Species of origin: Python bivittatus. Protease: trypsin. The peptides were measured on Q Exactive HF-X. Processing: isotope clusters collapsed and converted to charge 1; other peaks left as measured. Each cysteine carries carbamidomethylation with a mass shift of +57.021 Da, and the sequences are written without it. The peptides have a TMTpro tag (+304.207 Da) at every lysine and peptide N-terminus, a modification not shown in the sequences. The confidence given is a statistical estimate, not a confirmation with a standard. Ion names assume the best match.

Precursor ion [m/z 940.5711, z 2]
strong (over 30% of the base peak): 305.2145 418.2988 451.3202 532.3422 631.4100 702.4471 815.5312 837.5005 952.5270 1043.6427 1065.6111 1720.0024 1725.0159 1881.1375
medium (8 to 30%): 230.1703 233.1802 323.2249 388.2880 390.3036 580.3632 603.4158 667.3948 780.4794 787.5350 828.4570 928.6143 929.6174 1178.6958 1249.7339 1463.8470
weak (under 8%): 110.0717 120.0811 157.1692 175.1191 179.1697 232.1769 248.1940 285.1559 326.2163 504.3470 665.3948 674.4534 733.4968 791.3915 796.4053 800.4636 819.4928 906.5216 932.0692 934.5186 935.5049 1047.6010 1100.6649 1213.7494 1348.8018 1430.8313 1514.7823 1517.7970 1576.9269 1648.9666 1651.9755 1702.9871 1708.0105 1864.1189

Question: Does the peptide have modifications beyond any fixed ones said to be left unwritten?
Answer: Yes, it is modified: deamidation on N7.

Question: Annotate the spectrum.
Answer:
y1 +K	451.3202
y2 +E	580.3632
y3 +S	667.3948
y4 +L	780.4794
y5 +G	837.5005
y6 +N[Deamidated]	952.5270
y7 +L	1065.6111
y8 +I	1178.6958
y9 +A	1249.7339
y10 +V	1348.8018
b1 +I	418.2988
b2 +N	532.3422
b3 +V	631.4100
b4 +A	702.4471
b5 +I	815.5312
b6 +L	928.6143
b7 +N[Deamidated]	1043.6427
b8 +G	1100.6649
b9 +L	1213.7494
y5-H2O	819.4928
y6-H2O	934.5186
y6-NH3	935.5049
y7-H2O	1047.6010
a1	390.3036
a2	504.3470
a3	603.4158
a4	674.4534
a5	787.5350
int. NVA	285.1559
intact tag	305.2145

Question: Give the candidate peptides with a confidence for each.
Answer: INVAILN[Deamidated]GLSEK 0.99